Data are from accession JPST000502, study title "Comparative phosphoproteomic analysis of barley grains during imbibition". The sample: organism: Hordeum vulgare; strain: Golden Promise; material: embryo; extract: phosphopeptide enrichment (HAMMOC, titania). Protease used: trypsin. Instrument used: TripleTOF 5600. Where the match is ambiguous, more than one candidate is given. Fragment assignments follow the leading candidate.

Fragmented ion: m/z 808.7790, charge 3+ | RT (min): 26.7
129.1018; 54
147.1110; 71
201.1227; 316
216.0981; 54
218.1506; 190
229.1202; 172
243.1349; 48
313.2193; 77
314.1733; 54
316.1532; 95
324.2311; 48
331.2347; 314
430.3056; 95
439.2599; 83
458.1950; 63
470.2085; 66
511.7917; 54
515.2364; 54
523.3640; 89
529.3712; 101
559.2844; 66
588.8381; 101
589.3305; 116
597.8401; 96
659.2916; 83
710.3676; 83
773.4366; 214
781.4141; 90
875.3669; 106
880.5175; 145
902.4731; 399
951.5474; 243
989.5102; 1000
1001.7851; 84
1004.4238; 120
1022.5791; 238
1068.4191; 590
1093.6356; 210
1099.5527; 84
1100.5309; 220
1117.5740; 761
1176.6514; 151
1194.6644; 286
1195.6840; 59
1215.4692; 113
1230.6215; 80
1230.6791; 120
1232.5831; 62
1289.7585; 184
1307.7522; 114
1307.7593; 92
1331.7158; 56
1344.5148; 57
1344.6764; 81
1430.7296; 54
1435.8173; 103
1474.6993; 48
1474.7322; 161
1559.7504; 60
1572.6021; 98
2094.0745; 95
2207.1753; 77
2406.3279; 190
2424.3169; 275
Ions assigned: 147.1110 [y1] | 218.1506 [y2] | 331.2347 [y3] | 430.3056 [y4] | 529.3712 [y5] | 773.4366 [y7] | 902.4731 [y8] | 989.5102 [y9] | 1117.5740 [y10] | 559.2844 [y10 2+] | 1230.6791 [y11] | 1331.7158 [y12] | 313.2193 [b3] | 523.3640 [b5] | 880.5175 [b8] | 951.5474 [b9] | 1022.5791 [b10] | 511.7917 [b10 2+] | 1093.6356 [b11] | 1194.6644 [b12] | 597.8401 [b12 2+] | 1307.7593 [b13] | 1435.8173 [b14] | 2094.0745 [b20] | 2207.1753 [b21] | 129.1018 [y1-H2O] | 201.1227 [y2-NH3] | 1099.5527 [y10-H2O] | 1100.5309 [y10-NH3] | 1176.6514 [b12-H2O] | 588.8381 [b12-H2O 2+] | 589.3305 [b12-NH3 2+] | 1289.7585 [b13-H2O] | 2424.3169 [precursor] | 216.0981 [internal-QS] | 229.1202 [internal-LD] | 314.1733 [internal-DVV] | 324.2311 [internal-PIL]
Top candidate: KLAPILDEAAATLQSEEDVVIAK
Estimated confidence: 99%
Other candidates: none found
Formula: C107H182N26O37 | Mass error: -0.3 ppm | Neutral mass: 2423.315 Da | Order not shown by the fragments: K1-A3, P4-I5, L6-E8, E17-D18